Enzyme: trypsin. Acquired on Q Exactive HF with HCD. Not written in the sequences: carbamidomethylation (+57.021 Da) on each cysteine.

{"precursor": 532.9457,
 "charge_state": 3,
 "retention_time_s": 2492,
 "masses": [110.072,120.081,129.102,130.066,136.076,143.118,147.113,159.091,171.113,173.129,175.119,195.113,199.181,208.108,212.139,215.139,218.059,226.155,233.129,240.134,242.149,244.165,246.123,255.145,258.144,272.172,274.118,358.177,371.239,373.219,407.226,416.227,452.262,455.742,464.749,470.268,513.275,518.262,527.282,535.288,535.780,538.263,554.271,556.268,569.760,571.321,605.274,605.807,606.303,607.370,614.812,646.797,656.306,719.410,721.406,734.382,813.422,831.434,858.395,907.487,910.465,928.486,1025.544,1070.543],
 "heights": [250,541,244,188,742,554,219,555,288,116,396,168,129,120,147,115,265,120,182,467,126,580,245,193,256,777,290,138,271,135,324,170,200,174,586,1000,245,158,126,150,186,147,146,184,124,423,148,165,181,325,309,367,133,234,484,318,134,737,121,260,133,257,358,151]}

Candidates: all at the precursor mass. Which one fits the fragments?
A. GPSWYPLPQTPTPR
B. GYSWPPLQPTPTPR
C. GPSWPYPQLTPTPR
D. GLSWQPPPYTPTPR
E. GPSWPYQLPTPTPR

D

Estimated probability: 0.99
Fragment annotation:
| m/z | ion |
|---|---|
| 175.119 | y1 +R |
| 272.172 | y2 +P |
| 373.219 | y3 +T |
| 470.268 | y4 +P |
| 571.321 | y5 +T |
| 734.382 | y6 +Y |
| 831.434 | y7 +P |
| 416.227 | y7++ |
| 928.486 | y8 +P |
| 464.749 | y8++ |
| 1025.544 | y9 +P |
| 513.275 | y9++ |
| 171.113 | b2 +GL |
| 258.144 | b3 +S |
| 255.145 | y2-NH3 |
| 452.262 | y4-H2O |
| 813.422 | y7-H2O |
| 455.742 | y8-H2O++ |
| 240.134 | b3-H2O |
| 554.271 | b5-H2O |
| 143.118 | a2 |
| 195.113 | PP internal |
| 246.123 | SW-CO internal |
| 274.118 | SW internal |
| 358.177 | PPY internal |
| 136.076 | imm. Y |
| 159.091 | imm. W |